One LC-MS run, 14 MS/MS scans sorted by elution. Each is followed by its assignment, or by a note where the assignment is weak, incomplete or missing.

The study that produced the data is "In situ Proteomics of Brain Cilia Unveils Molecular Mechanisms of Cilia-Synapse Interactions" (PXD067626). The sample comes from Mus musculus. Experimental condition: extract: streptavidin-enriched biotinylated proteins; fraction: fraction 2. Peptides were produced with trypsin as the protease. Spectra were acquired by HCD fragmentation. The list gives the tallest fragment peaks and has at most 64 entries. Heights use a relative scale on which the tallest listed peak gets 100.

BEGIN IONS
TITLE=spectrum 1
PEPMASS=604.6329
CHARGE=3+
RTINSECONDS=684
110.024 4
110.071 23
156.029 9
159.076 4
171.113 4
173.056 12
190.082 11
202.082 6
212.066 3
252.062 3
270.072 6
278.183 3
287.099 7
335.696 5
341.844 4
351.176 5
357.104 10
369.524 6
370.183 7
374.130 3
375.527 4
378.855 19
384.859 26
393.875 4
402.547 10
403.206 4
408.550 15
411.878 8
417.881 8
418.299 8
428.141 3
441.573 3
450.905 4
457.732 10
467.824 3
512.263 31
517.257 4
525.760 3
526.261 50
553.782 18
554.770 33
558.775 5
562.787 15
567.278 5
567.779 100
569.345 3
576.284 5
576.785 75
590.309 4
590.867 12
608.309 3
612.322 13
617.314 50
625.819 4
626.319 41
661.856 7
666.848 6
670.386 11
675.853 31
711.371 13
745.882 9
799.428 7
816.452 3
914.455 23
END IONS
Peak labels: H immonium = 110.071, int(AS) = 159.076, int(VA) = 171.113, y2-NH3 = 173.056, y2 = 190.082, int(SN) = 202.082, b2++ = 278.183, y3-NH3 = 287.099, b3++ = 335.696, y4-NH3 = 374.130, b1 = 418.299, b5++ = 457.732, b6-H2O++ = 517.257, b6++ = 526.261, b7-H2O++ = 567.779, b7++ = 576.785, b8-H2O++ = 617.314, b8++ = 626.319, b9-H2O++ = 666.848, b3 = 670.386, b9++ = 675.853, b10++ = 711.371, b11-H2O++ = 745.882, b4 = 799.428, b5 = 914.455
Proposed peptide: [TMTpro]-LHDEDHTVVASNNG, probability 0.99
Intensity explained: 61%
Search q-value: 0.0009

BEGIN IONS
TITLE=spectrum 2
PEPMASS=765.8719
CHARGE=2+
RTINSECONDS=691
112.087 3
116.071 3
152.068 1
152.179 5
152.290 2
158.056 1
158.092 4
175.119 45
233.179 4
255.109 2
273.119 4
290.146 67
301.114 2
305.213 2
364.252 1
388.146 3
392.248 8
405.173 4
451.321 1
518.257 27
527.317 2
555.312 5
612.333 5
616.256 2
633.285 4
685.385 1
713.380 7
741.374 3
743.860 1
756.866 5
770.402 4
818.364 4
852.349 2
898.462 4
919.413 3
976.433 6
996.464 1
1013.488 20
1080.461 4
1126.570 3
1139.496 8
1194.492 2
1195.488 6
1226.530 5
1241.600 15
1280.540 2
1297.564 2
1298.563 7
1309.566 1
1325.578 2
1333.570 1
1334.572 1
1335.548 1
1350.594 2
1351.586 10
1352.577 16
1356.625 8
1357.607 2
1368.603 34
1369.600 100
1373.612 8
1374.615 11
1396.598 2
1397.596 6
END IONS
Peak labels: R-NH3 immonium = 112.087, y1-NH3 = 158.092, y1 = 175.119, y2-NH3 = 273.119, y2 = 290.146, int(GQD) = 301.114, intact tag = 305.213, a1 = 364.252, y3-NH3 = 388.146, b1 = 392.248, y3 = 405.173, y4 = 518.257, a2 = 527.317, b2 = 555.312, b3 = 612.333, y5-NH3 = 616.256, y5 = 633.285, a4 = 685.385, b4 = 713.380, prec-H2O++ = 756.866, b5 = 770.402, y7 = 818.364, b6 = 898.462, y8 = 919.413, y9 = 976.433, b7-NH3 = 996.464, b7 = 1013.488, b8 = 1126.570, y10 = 1139.496, b9 = 1241.600, b10 = 1356.625
Proposed peptide: [TMTpro]-SYGTGQDIDDR, probability 0.99
Intensity explained: 53%
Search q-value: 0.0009

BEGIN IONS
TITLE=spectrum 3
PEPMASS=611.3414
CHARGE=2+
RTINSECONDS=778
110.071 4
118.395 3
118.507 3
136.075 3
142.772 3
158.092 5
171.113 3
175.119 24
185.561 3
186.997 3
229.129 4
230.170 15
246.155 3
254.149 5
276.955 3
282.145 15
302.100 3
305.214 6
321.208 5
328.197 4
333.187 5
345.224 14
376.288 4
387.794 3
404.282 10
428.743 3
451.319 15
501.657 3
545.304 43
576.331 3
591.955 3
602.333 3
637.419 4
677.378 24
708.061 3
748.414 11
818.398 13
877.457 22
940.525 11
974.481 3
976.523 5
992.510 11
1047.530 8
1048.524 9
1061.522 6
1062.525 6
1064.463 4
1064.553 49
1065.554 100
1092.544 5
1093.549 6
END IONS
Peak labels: y1-NH3 = 158.092, y1 = 175.119, y2-NH3 = 229.129, y2 = 246.155, intact tag = 305.214, y3-NH3 = 328.197, y3 = 345.224, a1 = 376.288, b1 = 404.282, y5 = 545.304, prec-H2O++ = 602.333, b4 = 677.378, b5 = 748.414, y8 = 818.398, b6 = 877.457, b7 = 976.523
Proposed peptide: [TMTpro]-VSADAEVAR, probability 0.99
Intensity explained: 38%
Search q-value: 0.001

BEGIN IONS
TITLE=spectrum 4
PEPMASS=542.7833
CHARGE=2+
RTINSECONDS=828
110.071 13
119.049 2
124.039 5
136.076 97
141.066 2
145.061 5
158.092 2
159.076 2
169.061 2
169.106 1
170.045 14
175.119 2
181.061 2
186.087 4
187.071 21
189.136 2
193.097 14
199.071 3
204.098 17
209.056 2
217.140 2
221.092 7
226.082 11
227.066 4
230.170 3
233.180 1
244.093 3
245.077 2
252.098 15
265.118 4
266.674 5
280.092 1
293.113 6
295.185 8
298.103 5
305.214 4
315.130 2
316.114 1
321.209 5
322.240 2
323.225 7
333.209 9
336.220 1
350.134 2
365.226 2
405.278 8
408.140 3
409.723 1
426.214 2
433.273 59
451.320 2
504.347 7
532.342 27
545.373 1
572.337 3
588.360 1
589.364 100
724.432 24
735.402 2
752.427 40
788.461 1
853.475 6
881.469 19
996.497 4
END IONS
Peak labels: Y immonium = 136.076, y2-H2O = 186.087, y2-NH3 = 187.071, int(GY-CO) = 193.097, y2 = 204.098, int(GY) = 221.092, int(EN-H2O) = 226.082, int(EN) = 244.093, int(YE-CO) = 265.118, int(YE) = 293.113, intact tag = 305.214, y3-H2O = 315.130, y3-NH3 = 316.114, int(GYE) = 350.134, a1 = 405.278, b1 = 433.273, a2 = 504.347, b2 = 532.342, b3-NH3 = 572.337, b3 = 589.364, a4 = 724.432, b4-NH3 = 735.402, b4 = 752.427, a5 = 853.475, b5 = 881.469
Proposed peptide: [TMTpro]-QVGYENA, probability 0.95
Intensity explained: 77%
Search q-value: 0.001

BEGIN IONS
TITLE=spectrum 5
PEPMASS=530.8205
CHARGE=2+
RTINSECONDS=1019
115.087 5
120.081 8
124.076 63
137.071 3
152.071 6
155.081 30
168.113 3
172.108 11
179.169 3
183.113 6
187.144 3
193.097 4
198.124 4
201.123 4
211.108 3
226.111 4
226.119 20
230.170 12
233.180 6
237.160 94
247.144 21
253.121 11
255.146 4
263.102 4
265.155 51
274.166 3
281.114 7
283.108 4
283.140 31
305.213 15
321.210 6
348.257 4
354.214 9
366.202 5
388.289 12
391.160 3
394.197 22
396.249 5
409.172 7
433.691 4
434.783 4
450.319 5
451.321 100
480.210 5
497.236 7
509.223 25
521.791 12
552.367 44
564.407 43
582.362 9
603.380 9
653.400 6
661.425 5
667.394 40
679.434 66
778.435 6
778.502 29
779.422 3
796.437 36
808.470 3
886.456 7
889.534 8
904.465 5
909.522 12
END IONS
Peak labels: b2-H2O = 137.071, b2 = 155.081, a3 = 255.146, b3 = 283.140, intact tag = 305.213, y1 = 451.321, b5-NH3 = 480.210, b5 = 497.236, y2 = 564.407, y3-H2O = 661.425, y3 = 679.434, y4 = 778.502, y5-NH3 = 889.534
Proposed peptide: GPQVDIK[TMTpro], probability 0.98
Intensity explained: 34%
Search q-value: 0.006

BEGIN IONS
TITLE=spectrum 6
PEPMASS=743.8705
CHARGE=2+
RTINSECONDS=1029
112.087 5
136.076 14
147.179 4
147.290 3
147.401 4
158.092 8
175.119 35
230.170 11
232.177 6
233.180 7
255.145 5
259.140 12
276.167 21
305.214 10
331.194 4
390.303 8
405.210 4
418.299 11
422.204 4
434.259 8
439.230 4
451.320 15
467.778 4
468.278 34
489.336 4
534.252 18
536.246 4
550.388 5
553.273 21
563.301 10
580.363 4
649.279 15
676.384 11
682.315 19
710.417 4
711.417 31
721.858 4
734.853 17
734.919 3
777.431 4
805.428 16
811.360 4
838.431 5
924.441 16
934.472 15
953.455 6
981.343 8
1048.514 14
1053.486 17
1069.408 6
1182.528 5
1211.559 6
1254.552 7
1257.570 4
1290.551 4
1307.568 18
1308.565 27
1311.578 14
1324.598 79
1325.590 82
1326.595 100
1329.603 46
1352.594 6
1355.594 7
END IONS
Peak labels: R-NH3 immonium = 112.087, Y immonium = 136.076, y1-NH3 = 158.092, y1 = 175.119, y2-NH3 = 259.140, y2 = 276.167, intact tag = 305.214, y3-NH3 = 422.204, b1 = 434.259, y3 = 439.230, y4-NH3 = 536.246, y4 = 553.273, b2 = 563.301, b3 = 676.384, y5 = 682.315, a4 = 777.431, b4 = 805.428, y6 = 811.360, y7 = 924.441, b5 = 934.472, b6 = 1048.514, y8 = 1053.486
Proposed peptide: [TMTpro]-EELEENYTR, probability 0.99
Intensity explained: 30%
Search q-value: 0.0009

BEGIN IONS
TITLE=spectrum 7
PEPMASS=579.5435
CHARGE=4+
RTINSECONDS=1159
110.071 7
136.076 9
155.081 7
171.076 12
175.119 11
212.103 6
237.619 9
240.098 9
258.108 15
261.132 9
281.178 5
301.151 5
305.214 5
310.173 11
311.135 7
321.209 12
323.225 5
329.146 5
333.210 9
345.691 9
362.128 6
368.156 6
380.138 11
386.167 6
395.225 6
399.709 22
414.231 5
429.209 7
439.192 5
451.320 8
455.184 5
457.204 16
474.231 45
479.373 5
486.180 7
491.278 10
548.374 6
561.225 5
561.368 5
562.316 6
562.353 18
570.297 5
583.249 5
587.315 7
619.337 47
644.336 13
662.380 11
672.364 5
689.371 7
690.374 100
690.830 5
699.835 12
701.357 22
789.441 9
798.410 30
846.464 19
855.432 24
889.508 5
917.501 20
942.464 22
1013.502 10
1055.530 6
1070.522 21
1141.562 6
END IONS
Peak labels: int(GP) = 155.081, int(P[Oxidation]G) = 171.076, y1 = 175.119, int(GPG) = 212.103, y4++ = 237.619, int(EAG-H2O) = 240.098, int(EAG) = 258.108, intact tag = 305.214, int(EAGA) = 329.146, int(P[Oxidation]GSAG) = 386.167, y8++ = 399.709, y4-NH3 = 457.204, y4 = 474.231, b2 = 491.278, b3 = 562.316, y5 = 587.315, b4 = 619.337, y6 = 644.336, a5 = 662.380, b5-H2O = 672.364, b5 = 690.374, y16-H2O++ = 690.830, y16++ = 699.835, y7 = 701.357, b6 = 789.441, y8 = 798.410, b7 = 846.464, y9 = 855.432, a8 = 889.508, b8 = 917.501, y10 = 942.464, y11 = 1013.502, y12 = 1070.522, y13 = 1141.562
Proposed peptide: [TMTpro]-GEAGAVGAP[Oxidation]GSAGASGPGGLP[Oxidation]GER, probability 0.70 / another sequence or form, probability 0.30

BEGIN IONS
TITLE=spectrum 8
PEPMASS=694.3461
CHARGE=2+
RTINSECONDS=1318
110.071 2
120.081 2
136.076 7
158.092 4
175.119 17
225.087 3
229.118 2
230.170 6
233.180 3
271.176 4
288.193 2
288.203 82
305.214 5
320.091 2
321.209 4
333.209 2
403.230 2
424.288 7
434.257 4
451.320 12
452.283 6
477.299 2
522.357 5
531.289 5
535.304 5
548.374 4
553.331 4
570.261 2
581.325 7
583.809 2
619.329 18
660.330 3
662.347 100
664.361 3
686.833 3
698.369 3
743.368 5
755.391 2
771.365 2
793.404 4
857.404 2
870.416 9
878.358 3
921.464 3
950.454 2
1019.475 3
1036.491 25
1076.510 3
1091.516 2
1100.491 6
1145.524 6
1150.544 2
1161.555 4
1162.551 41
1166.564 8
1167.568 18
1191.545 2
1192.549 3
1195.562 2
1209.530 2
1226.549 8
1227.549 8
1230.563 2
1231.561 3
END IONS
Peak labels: F immonium = 120.081, y1-NH3 = 158.092, y1 = 175.119, y2-NH3 = 271.176, y2 = 288.203, intact tag = 305.214, y3 = 403.230, a1 = 424.288, b1 = 452.283, y4 = 531.289, a2 = 553.331, b2 = 581.325, y5 = 660.330, prec-CH4SO++ = 662.347, b3-CH4SO = 664.361, y6-CH4SO = 743.368, b4-CH4SO = 793.404, b4 = 857.404, b5-CH4SO = 921.464, b6-CH4SO = 1036.491, b6 = 1100.491, b7-H2O = 1195.562
Proposed peptide: [TMTpro]-FEM[Oxidation]EQN[Deamidated]LR, probability 0.99
Intensity explained: 57%
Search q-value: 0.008

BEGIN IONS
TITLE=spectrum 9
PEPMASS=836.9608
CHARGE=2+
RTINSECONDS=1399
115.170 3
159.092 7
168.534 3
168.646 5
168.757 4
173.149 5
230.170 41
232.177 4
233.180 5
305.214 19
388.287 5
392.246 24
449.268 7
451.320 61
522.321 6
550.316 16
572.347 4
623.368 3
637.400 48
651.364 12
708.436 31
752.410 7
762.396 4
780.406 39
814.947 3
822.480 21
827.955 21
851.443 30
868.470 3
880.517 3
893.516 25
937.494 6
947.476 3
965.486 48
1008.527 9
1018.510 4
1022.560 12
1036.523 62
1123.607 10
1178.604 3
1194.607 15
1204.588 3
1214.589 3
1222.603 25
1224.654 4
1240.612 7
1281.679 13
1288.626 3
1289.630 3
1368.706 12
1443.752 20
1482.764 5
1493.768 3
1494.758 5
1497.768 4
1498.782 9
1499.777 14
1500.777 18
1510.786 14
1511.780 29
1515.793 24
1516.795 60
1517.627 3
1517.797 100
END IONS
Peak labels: W immonium = 159.092, intact tag = 305.214, b1 = 392.246, b2 = 449.268, y1 = 451.320, a3 = 522.321, b3 = 550.316, a4 = 623.368, y2 = 637.400, b4 = 651.364, y3 = 708.436, a5 = 752.410, b5-H2O = 762.396, b5 = 780.406, y4 = 822.480, prec-H2O++ = 827.955, b6 = 851.443, y5 = 893.516, a7 = 937.494, b7-H2O = 947.476, b7 = 965.486, a8 = 1008.527, b8-H2O = 1018.510, y6 = 1022.560, b8 = 1036.523, y7 = 1123.607, a9 = 1194.607, b9-H2O = 1204.588, b9 = 1222.603, y8 = 1224.654, y9 = 1281.679
Proposed peptide: [TMTpro]-SGTTEANAWK[TMTpro], probability 0.99
Intensity explained: 58%
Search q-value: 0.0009

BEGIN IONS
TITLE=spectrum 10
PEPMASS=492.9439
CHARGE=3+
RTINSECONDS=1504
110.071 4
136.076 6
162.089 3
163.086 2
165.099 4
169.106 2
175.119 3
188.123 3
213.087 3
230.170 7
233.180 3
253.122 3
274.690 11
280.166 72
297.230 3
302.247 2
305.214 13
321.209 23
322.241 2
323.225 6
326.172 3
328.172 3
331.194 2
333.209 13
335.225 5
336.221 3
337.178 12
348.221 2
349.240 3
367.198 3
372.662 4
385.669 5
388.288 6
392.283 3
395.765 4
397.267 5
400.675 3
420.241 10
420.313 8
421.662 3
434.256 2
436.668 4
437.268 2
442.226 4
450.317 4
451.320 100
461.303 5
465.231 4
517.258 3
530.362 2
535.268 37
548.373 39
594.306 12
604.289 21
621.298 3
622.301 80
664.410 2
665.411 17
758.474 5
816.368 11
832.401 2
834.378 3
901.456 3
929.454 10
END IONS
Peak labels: y2++ = 274.690, intact tag = 305.214, b1 = 420.241, y1 = 451.320, b2-H2O = 517.258, y2-H2O = 530.362, b2 = 535.268, y2 = 548.373, a3 = 594.306, b3-H2O = 604.289, b3 = 622.301, y4 = 758.474, b5 = 816.368, a6 = 901.456, b6 = 929.454
Proposed peptide: [TMTpro]-DDSPD[Dehydrated]LPK[TMTpro], probability 0.85 / another sequence or form, probability 0.15
Intensity explained: 55%
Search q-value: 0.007

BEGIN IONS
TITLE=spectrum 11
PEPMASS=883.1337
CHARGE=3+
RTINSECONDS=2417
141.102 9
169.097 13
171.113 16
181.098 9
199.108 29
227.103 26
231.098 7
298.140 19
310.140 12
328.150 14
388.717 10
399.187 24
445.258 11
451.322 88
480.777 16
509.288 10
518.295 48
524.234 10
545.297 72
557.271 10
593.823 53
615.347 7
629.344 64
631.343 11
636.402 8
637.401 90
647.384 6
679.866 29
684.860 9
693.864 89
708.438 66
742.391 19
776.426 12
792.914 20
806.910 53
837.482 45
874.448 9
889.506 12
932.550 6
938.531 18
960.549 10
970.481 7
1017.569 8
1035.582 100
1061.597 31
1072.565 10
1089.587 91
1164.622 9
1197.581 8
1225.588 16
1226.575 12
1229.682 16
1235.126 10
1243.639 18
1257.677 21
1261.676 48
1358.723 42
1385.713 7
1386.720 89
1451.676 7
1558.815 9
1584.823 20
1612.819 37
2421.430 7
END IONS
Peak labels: int(PA-CO) = 141.102, int(PA) = 169.097, int(PT-CO) = 171.113, int(PT-H2O) = 181.098, int(PT) = 199.108, int(EP) = 227.103, int(TE) = 231.098, int(AEP) = 298.140, int(EPT-H2O) = 310.140, int(EPT) = 328.150, b4++ = 388.717, int(PTEA) = 399.187, b5++ = 445.258, y1 = 451.322, b6++ = 480.777, y6-H2O++ = 509.288, y6++ = 518.295, int(PAEPE) = 524.234, b7++ = 545.297, b8++ = 593.823, b9++ = 629.344, y8++ = 631.343, y2 = 637.401, b3 = 647.384, b10-H2O++ = 684.860, b10++ = 693.864, y3 = 708.438, b11++ = 742.391, b4 = 776.426, b12++ = 806.910, y4 = 837.482, b5 = 889.506, a6 = 932.550, y5 = 938.531, b6 = 960.549, b15++ = 970.481, y6-H2O = 1017.569, y6 = 1035.582, a7 = 1061.597, b7-NH3 = 1072.565, b7 = 1089.587, y7 = 1164.622, a9 = 1229.682, b9 = 1257.677, y8 = 1261.676, a10 = 1358.723, b10 = 1386.720, y11 = 1558.815, a12 = 1584.823, b12 = 1612.819
Proposed peptide: [TMTpro]-RGEELAEPAEPEPTEAWK[TMTpro], probability 0.75 / another sequence or form, probability 0.25

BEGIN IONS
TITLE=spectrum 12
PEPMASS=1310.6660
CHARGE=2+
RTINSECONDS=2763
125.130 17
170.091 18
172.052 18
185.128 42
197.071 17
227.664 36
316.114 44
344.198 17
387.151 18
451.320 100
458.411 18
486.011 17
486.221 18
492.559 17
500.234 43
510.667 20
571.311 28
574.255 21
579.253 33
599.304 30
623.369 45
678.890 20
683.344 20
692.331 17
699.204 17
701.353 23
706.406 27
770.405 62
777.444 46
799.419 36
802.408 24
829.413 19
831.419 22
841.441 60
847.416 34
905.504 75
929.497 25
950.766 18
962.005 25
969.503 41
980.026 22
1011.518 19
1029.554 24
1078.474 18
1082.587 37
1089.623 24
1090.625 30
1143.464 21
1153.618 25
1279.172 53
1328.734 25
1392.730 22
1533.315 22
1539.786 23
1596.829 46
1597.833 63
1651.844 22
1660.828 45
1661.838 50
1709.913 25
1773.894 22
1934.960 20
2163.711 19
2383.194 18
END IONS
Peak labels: b2 = 185.128, int(AED) = 316.114, int(AAED) = 387.151, y1 = 451.320, b5 = 500.234, a6 = 571.311, b6 = 599.304, y3 = 623.369, y4-CH4SO = 706.406, y4 = 770.405, y5-CH4SO = 777.444, y12++ = 802.408, b8-H2O = 829.413, y5 = 841.441, b8 = 847.416, y6-CH4SO = 905.504, y6 = 969.503, y16++ = 1011.518, y7 = 1082.587, y8-CH4SO = 1089.623, y8-CH4SO isotope = 1090.625, y8 = 1153.618, y13-CH4SO = 1596.829, y13-CH4SO isotope = 1597.833, b16 = 1651.844, y13 = 1660.828, y13 isotope = 1661.838, y14-CH4SO = 1709.913
Proposed peptide: LAAEDVTFIGPDTHAIQAM[Oxidation]GDK[TMTpro], probability 0.99
Intensity explained: 59%
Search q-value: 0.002

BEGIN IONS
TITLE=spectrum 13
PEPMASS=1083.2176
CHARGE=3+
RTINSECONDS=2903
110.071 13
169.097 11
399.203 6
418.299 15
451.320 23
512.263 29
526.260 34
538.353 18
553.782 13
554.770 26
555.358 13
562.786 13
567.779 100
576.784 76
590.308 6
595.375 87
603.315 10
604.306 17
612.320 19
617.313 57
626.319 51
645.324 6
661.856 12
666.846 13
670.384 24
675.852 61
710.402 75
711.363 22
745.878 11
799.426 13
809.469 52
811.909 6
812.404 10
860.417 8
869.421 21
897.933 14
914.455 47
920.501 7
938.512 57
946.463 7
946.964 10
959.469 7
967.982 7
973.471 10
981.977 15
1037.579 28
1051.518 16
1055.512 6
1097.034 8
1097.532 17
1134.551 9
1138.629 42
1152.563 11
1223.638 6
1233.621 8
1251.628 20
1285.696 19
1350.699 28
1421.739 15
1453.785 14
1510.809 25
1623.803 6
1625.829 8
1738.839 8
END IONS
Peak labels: H immonium = 110.071, int(PA) = 169.097, b1 = 418.299, y1 = 451.320, b6++ = 526.260, y2 = 538.353, b2 = 555.358, b7-H2O++ = 567.779, b7++ = 576.784, y3 = 595.375, b8-H2O++ = 617.313, b8++ = 626.319, int(PAFTVE) = 645.324, b9-H2O++ = 666.846, b3 = 670.384, b9++ = 675.852, y4 = 710.402, b11-H2O++ = 745.878, b4 = 799.426, y5 = 809.469, b12++ = 811.909, b12++ isotope = 812.404, b13-H2O++ = 860.417, b13++ = 869.421, b14++ = 897.933, b5 = 914.455, y6-H2O = 920.501, y6 = 938.512, b15++ = 946.463, b15++ isotope = 946.964, b16-NH3++ = 973.471, b16++ = 981.977, y7 = 1037.579, b6 = 1051.518, b17++ = 1055.512, b18-H2O++ = 1097.034, b18-NH3++ = 1097.532, b7-H2O = 1134.551, y8 = 1138.629, b7 = 1152.563, a8 = 1223.638, b8-H2O = 1233.621, b8 = 1251.628, y9 = 1285.696, b9 = 1350.699, b10 = 1421.739, y11 = 1453.785, y12 = 1510.809, y13 = 1625.829
Proposed peptide: [TMTpro]-LHDEDHTVVASNN[Deamidated]GPAFTVEVDGSK[TMTpro], probability 0.95 / [TMTpro]-LHDEDHTVVASN[Deamidated]NGPAFTVEVDGSK[TMTpro], probability 0.05
The site of the modification is ambiguous.
Intensity explained: 86%
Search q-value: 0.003

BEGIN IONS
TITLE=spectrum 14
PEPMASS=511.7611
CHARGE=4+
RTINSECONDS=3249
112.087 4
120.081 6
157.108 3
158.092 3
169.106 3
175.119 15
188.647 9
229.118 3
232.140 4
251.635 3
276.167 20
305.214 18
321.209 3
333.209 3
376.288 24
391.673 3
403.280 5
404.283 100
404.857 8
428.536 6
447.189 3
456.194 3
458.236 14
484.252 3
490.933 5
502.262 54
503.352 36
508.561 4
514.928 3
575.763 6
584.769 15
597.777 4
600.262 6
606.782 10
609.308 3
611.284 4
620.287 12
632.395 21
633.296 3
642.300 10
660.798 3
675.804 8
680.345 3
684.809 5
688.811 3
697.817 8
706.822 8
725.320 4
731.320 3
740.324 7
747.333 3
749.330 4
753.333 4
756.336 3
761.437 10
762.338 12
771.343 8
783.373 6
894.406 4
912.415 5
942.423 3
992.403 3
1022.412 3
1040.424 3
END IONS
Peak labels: R-NH3 immonium = 112.087, F immonium = 120.081, y1-H2O = 157.108, y1-NH3 = 158.092, y1 = 175.119, int(VE) = 229.118, y4++ = 251.635, y2 = 276.167, intact tag = 305.214, a1 = 376.288, b1 = 404.283, y4-H2O = 484.252, y4 = 502.262, b2 = 503.352, y10-H2O++ = 597.777, y10++ = 606.782, b3 = 632.395, y11-H2O++ = 633.296, y11++ = 642.300, y12-H2O++ = 697.817, y12++ = 706.822, b4 = 761.437, y13-H2O++ = 762.338, y13++ = 771.343
Proposed peptide: [TMTpro]-VVEEAPSIFLDPETR with a calcium ion in place of two protons (+37.947 Da) (unlocalised), probability 0.90